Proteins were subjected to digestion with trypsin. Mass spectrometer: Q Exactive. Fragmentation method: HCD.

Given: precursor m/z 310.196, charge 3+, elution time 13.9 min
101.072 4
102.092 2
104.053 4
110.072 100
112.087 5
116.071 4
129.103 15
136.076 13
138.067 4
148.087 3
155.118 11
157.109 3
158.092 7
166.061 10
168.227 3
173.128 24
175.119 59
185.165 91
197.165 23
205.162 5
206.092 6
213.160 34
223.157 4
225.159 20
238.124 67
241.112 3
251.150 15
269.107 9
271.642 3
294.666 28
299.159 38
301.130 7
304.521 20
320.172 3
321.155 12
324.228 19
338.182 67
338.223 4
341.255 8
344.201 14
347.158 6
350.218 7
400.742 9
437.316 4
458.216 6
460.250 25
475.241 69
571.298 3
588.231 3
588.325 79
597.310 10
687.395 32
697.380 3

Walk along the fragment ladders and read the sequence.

Precursor m/z 310.196, charge 3+, neutral mass 927.566 Da.

y ions: C-terminus first, starting mass water plus a proton (19.018):
y1 175.119: +156.101 = R
y2 338.182: +163.063 = Y
y3 475.241: +137.059 = H
y4 588.325: +113.084 = L/I
y5 687.395: +99.070 = V
MH+ - last y ion: 241.18 = a gap that could be K + L/I

Result: (241.18 Da)VLHYR, incomplete where a mass is shown. I and L are not distinguished.

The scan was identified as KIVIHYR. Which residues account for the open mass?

Gap 241.18 -> KI (241.179)
The peptide's calculated mass is 927.565 Da.

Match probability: 0.99
What each peak is: 110.072 = immonium H | 112.087 = immonium R-NH3 | 136.076 = immonium Y | 157.109 = y1-H2O | 158.092 = y1-NH3 | 175.119 = y1 | 185.165 = internal-IV-CO | 213.160 = internal-IV | 223.157 = internal-IH-CO | 225.159 = b2-NH3 | 238.124 = y3^2+ | 251.150 = internal-IH | 294.666 = y4^2+ | 301.130 = internal-HY | 304.521 = parent-NH3^3+ | 320.172 = y2-H2O | 321.155 = y2-NH3 | 324.228 = b3-NH3 | 338.182 = y2 | 341.255 = b3 | 344.201 = y5^2+ | 350.218 = internal-VIH | 400.742 = y6^2+ | 437.316 = b4-NH3 | 458.216 = y3-NH3 | 475.241 = y3 | 571.298 = y4-NH3 | 588.325 = y4 | 687.395 = y5